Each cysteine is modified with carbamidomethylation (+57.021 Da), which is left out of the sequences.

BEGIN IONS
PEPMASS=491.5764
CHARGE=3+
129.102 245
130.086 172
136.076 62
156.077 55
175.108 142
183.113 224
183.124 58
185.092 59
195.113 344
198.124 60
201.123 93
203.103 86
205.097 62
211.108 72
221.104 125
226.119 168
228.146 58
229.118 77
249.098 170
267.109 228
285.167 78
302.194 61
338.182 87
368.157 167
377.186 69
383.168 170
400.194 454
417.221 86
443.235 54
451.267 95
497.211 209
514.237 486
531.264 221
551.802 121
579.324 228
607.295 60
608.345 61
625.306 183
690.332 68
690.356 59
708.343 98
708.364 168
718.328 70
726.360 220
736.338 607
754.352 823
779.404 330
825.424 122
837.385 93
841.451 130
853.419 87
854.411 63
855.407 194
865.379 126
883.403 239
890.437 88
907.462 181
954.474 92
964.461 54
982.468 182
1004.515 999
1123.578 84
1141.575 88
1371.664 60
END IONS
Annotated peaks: 338.18 (y2) | 451.27 (y3) | 579.32 (y4) | 708.36 (y5) | 779.40 (y6) | 907.46 (y7) | 1004.52 (y8) | 1141.58 (y9) | 1371.66 (y11) | 203.10 (b2) | 690.36 (y5-18) | 890.44 (y7-17) | 185.09 (b2-18) | 175.11 (a2) | 368.16 (internal-TEH) | 136.08 (immonium Y)
Hits:
  TTEHPQAEQIRY (0.99)
Elemental formula: C63H97N19O22; Error: +1.2 ppm; Cleavages seen: 10 of 11; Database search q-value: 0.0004; Protein: Protein F37C4.5 (F37C4.5, O44400); Species: Caenorhabditis elegans; Order not shown by the fragments: R11-Y12

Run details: In terms of species, the sample is from Caenorhabditis elegans. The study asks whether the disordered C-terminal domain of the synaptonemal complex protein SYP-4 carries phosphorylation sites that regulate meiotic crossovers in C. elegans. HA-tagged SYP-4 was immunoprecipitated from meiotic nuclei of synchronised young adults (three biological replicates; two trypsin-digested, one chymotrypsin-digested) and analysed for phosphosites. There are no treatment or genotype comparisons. Conditions of this sample: strain: syp-4::ha(ie29); gfp::cosa-1(meIs8); genotype: HA-tagged SYP-4, GFP-tagged COSA-1; material: meiotic nuclei from germline; time: young adult (48 hours after L1); medium: peptone-enriched nematode growth medium with E. coli OP50; treatment: bait: anti-HA antibody (SYP-4::HA); extract: anti-HA immunoprecipitation, in-gel digestion. Cleavage enzyme: chymotrypsin.